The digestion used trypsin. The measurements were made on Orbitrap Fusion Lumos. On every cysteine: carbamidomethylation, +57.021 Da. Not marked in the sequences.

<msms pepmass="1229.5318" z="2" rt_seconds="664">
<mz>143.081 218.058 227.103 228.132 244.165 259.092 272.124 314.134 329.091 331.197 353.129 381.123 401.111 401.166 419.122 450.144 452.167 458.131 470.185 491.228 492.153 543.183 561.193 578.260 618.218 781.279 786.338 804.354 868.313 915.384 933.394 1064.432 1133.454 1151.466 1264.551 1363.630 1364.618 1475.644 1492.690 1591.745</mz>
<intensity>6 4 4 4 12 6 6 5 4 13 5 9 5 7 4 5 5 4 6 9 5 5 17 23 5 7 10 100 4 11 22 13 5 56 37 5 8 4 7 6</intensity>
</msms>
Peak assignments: 244.165 is y_2 +PK, 331.197 is y_3 +S, 491.228 is y_4 +C, 578.260 is y_5 +S, 804.354 is y_7 +PE, 933.394 is y_8 +E, 1064.432 is y_9 +M, 1151.466 is y_10 +S, 1264.551 is y_11 +I, 1363.630 is y_12 +V, 143.081 is b_2 +AA, 272.124 is b_3 +E, 401.166 is b_4 +E, 561.193 is b_5 +C, 618.218 is b_6 +G, 781.279 is b_7 +Y, 868.313 is b_8 +S, 786.338 is y_7-18, 915.384 is y_8-18, 1133.454 is y_10-18, 543.183 is b_5-18, 218.058 is int CG, 227.103 is int EP, 228.132 is int VQ, 259.092 is int EE, 314.134 is int PES, 381.123 is int CGY, 401.111 is int EEC-18, 419.122 is int EEC
Peptide candidates:
1. AAEECGYSVQVISMEPESCSPK	almost certain
Mods: only the fixed ones
Formula: C101H160N26O39S3
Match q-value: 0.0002
Observed mass: 2457.049 Da
Order taken from the database: V9-Q10, P16-E17, P21-K22